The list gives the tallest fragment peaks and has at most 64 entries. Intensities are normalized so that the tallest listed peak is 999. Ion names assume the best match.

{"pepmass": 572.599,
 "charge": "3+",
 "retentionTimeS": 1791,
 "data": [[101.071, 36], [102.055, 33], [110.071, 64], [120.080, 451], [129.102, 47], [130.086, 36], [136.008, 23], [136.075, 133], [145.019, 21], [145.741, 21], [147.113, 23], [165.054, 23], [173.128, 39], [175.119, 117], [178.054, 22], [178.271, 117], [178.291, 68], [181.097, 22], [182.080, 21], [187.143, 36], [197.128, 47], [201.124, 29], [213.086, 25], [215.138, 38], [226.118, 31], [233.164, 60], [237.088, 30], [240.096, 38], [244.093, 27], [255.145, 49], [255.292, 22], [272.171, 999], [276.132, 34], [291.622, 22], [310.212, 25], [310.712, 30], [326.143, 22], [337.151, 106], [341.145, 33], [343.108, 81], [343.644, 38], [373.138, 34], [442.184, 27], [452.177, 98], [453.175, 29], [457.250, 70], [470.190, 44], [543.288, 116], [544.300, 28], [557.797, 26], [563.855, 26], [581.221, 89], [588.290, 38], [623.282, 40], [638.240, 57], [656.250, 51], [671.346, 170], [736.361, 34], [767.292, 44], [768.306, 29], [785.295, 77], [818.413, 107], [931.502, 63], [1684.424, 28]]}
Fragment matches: y(1) 175.119 | y(2) 272.171 | y(5) 543.288 | y(6) 671.346 | y(7) 818.413 | y(8) 931.502 | b(4) 470.190 | b(6) 656.250 | b(7) 785.295 | y(2)-NH3 255.145 | y(8)-H2O^2+ 457.250 | b(3)-H2O 337.151 | b(4)-H2O 452.177 | b(5)-H2O 581.221 | b(6)-H2O 638.240 | a(1) 102.055 | internal DP 213.086 | internal PQ 226.118 | internal QD 244.093 | internal FQ 276.132 | internal PQD 341.145 | internal QDE 373.138 | Q immonium 101.071 | F immonium 120.080
Proposed sequence: EPQDEGELFQGVDPR (firm)
Modifications: none; Share of listed intensity explained: 65%; Cleavages seen: 8 of 14; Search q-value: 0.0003; Protein match: Neurosecretory protein VGF (VGF, O15240); Protein positions: 66-80; Species: Homo sapiens; Measured neutral mass: 1714.775 Da; Order not shown by the fragments: E1-D4, E5-G6, G11-D13

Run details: The sample originates from Homo sapiens. Conditions of this sample: material: conditioned medium; strain: leader subpopulation. Protein cleavage by trypsin. The mass spectrometer used was Thermo Orbitrap Fusion Lumos Tribrid, with HCD as the fragmentation method.